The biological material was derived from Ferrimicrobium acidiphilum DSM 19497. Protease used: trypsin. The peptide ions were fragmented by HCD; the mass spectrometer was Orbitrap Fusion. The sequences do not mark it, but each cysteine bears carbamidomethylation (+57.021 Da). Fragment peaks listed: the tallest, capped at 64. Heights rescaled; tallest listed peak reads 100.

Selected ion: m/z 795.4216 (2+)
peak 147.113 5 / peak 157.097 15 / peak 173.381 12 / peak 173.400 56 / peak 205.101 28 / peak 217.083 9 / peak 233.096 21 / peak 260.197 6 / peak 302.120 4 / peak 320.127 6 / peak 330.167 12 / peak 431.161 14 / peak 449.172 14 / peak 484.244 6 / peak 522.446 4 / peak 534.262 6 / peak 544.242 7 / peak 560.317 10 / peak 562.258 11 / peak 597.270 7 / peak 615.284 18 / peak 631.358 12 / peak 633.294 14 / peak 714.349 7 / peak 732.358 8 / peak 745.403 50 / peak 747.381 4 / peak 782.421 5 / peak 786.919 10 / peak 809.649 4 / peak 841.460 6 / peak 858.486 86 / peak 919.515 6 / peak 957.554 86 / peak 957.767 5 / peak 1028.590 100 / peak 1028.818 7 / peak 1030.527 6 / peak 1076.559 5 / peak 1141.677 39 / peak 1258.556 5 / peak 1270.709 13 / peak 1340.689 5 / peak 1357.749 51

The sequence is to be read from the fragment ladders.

The 2+ precursor ion, m/z 795.4216, has neutral mass 1588.829 Da.

With water plus a proton (19.018) as the starting point, the y ladder from the C-terminus reads:
y1 147.113: +128.095 = K
y2 260.197: +113.084 = L/I
y4 560.317: +300.120 = a gap that may be H + Y, or N + W (this step gives no order)
y5 631.358: +71.041 = A
y6 745.403: +114.045 = N
y7 858.486: +113.083 = L/I
y8 957.554: +99.068 = V
y9 1028.590: +71.036 = A
y10 1141.677: +113.087 = L/I
y11 1270.709: +129.032 = E
y12 1357.749: +87.040 = S
Last y ion to whole peptide (MH+): 232.09 = a gap that may be M + T (this step gives no order)

For the b series, read from the N-terminus and start from a proton (1.007):
b2 233.096: +232.089 = a gap that may be M + T (this step gives no order)
b3 320.127: +87.031 = S
b4 449.172: +129.045 = E
b5 562.258: +113.086 = L/I
b6 633.294: +71.036 = A
b7 732.358: +99.064 = V
b 1030.527: +298.169 = a stretch that the mass alone does not identify

Combined: (232.089 Da)SELAVLNA(300.120 Da)LK. These steps give only the mass of each gap. Each L may be isoleucine.

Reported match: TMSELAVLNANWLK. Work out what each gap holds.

- TM: calculated 232.088, observed 232.089
- NW: calculated 300.122, observed 300.120
Its calculated mass is 1588.828 Da, and the precursor gives 1588.829.

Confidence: secure, 99%
Fragment ions: y1 (147.113), a2 (205.101), internal SE (217.083), b2 (233.096), y2 (260.197), b3-H2O (302.120), b3 (320.127), internal SEL (330.167), b4-H2O (431.161), b4 (449.172), a5 (534.262), b5-H2O (544.242), y4 (560.317), b5 (562.258), b6-H2O (615.284), y5 (631.358), b6 (633.294), b7-H2O (714.349), b7 (732.358), y6 (745.403), precursor-NH3++ (786.919), y7-NH3 (841.460), y7 (858.486), y8 (957.554), y9 (1028.590), b10 (1030.527), y10 (1141.677), y11 (1270.709), y12 (1357.749)